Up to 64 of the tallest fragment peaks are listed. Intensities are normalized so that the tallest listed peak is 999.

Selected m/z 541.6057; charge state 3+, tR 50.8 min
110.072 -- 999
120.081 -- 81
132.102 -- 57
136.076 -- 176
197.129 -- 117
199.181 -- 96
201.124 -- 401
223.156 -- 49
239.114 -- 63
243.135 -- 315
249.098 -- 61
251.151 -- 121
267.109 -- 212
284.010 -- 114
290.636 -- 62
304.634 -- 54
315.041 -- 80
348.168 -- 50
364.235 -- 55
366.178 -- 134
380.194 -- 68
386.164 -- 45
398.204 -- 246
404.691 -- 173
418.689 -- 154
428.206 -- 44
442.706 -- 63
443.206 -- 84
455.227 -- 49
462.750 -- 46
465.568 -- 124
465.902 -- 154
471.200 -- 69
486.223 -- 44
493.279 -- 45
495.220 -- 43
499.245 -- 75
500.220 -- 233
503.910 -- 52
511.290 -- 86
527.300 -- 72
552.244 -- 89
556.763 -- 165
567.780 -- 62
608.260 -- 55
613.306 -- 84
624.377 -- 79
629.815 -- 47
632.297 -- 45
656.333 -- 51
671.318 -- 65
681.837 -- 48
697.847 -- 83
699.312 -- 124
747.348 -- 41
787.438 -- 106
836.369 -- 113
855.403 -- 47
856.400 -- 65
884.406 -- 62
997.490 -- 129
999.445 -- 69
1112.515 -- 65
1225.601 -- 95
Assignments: 132.102 [y1], 398.204 [y3], 511.290 [y4], 624.377 [y5], 787.438 [y6], 462.750 [y7^2], 697.847 [y11^2], 465.568 [y11^3], 366.178 [b3], 495.220 [b4], 552.244 [b5], 699.312 [b6], 836.369 [b7], 418.689 [b7^2], 999.445 [b8], 500.220 [b8^2], 1112.515 [b9], 556.763 [b9^2], 1225.601 [b10], 613.306 [b10^2], 681.837 [b11^2], 243.135 [y2-H2O], 380.194 [y3-H2O], 493.279 [y4-H2O], 348.168 [b3-H2O], 201.124 [a2], 671.318 [a6], 223.156 [int. LH-CO], 239.114 [int. HE-CO], 249.098 [int. HE-H2O], 251.151 [int. LH], 267.109 [int. HE], 364.235 [int. IIH], 471.200 [int. HEGF], 527.300 [int. HYII], 110.072 [H immonium], 120.081 [F immonium], 136.076 [Y immonium], 465.902 [y11^3 iso1]
Match: DLHEGFHYIIHEL
Confidence: confident, 99%
Mods: none | Elemental formula: C76H107N19O21 | Explained intensity: 75% | Taxon: Homo sapiens | Measured neutral mass: 1621.795 Da | Residues whose order the peaks leave open: D1-L2

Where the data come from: Organism: Homo sapiens. Fragmented using HCD.